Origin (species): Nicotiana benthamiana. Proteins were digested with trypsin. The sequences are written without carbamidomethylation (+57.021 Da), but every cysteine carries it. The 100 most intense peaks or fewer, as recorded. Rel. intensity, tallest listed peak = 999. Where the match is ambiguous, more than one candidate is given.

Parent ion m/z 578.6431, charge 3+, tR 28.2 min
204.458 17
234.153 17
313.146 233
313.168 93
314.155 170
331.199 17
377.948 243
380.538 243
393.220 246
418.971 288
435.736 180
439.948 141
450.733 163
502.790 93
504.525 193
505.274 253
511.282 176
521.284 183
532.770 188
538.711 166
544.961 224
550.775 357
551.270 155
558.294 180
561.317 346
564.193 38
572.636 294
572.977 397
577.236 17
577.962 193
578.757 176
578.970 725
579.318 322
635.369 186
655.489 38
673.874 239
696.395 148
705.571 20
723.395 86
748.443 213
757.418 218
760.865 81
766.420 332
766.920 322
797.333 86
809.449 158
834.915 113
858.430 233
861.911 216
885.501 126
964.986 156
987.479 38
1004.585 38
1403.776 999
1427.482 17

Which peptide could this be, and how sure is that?
TTQGEVNKELLQAFR
ID confidence: very strong

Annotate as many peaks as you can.
393.220 is y3; 521.284 is y4; 1004.585 is y8; 502.790 is y8^2+; 673.874 is y11^2+; 1403.776 is y12; 766.420 is y13^2+; 511.282 is y13^3+; 544.961 is y14^3+; 858.430 is b8; 987.479 is b9; 550.775 is b10^2+; 757.418 is y13-18^2+; 313.146 is b3-18; 572.636 is precursor-18^3+; 572.977 is precursor-17^3+; 766.920 is y13^2+ isotope